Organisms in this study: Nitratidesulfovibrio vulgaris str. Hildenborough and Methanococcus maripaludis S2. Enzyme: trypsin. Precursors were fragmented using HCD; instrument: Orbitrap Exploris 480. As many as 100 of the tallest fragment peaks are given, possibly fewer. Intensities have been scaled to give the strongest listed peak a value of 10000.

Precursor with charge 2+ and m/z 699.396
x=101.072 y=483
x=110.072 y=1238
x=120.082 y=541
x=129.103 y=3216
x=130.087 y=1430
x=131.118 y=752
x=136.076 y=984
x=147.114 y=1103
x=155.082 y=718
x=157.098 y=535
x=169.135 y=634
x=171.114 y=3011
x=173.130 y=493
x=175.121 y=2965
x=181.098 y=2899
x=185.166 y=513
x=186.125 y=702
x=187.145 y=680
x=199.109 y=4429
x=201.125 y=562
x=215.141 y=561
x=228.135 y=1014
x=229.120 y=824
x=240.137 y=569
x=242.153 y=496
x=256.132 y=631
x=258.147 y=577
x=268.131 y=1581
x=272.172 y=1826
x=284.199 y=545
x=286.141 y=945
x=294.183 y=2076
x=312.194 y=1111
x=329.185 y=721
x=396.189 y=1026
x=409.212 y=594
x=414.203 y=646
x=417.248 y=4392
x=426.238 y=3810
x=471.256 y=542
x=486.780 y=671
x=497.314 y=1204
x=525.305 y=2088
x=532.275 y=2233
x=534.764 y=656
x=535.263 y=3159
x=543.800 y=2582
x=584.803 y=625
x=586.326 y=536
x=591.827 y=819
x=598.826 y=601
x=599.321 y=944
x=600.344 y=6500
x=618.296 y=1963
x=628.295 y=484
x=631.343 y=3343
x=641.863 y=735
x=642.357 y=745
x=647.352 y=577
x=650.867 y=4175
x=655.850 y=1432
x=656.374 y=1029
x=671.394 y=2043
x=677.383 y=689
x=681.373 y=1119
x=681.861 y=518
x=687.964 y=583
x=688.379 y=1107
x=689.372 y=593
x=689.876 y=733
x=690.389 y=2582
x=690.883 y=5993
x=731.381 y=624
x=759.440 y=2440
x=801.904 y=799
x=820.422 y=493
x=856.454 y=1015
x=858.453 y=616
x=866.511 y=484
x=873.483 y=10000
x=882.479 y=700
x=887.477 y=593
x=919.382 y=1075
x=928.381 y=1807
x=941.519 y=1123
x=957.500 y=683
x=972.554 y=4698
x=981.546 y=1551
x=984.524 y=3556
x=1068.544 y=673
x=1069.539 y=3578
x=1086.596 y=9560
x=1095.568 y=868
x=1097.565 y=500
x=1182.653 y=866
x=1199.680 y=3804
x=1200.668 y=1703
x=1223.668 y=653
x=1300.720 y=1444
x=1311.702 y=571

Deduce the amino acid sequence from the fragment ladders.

With m/z 699.396 and charge 2+, the precursor has a neutral mass of 1396.777 Da.

y series, C-terminal end first, starting from the mass of water plus a proton (19.018):
y1 175.121: +156.103 = R
y3 417.248: +242.127 = tentatively E + L/I, or K + N, order unknown
y4 532.275: +115.027 = D
y5 631.343: +99.068 = V
y6 759.440: +128.097 = K
y7 873.483: +114.043 = N
y8 972.554: +99.071 = V
y9 1086.596: +114.042 = N
y10 1199.680: +113.084 = L/I
y11 1300.720: +101.040 = T
From the final y ion to the full peptide (MH+): 97.06 = P

b ladder (N-terminus first), start = proton (1.007):
b2 199.109: +198.102 = tentatively P + T, order unknown
b3 312.194: +113.085 = L/I
b4 426.238: +114.044 = N
b5 525.305: +99.067 = V
b? 866.511: +341.206 = a gap that this step does not resolve
b? 981.546: +115.035 = D
b? 1223.668: +242.122 = tentatively E + L/I, or K + N, order unknown
What is left from the last b ion to MH+ less water: 156.11 = R

From these steps alone: PTLNVNKVD[242.122]R. Mass does not tell L from I, so L stands for either.

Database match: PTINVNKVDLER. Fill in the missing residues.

242.122 = LE (calculated 242.127)
The whole peptide comes to 1396.767 Da, against 1396.777 measured.

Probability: 99%
Fragment annotation:
873.48: y7
1086.60: y9
600.34: y10^2+
690.88: parent-NH3^2+
972.55: y8
199.11: b2
417.25: y3
650.87: y11^2+
426.24: b4
1199.68: y10
631.34: y5
171.11: a2
175.12: y1
181.10: b2-H2O
543.80: y9^2+
690.39: parent-H2O^2+
759.44: y6
532.28: y4
525.31: b5
294.18: b3-H2O
981.55: b9
1300.72: y11
497.31: a5
312.19: b3
856.45: y7-NH3
228.14: int IN
1182.65: y10-NH3
229.12: int DL
591.83: y10-NH3^2+
642.36: y11-NH3^2+
641.86: y11-H2O^2+
329.19: int TIN
187.15: int TI-CO
486.78: y8^2+
1223.67: b11
409.21: b4-NH3
201.13: int DL-CO
215.14: int TI
284.20: a3
866.51: b8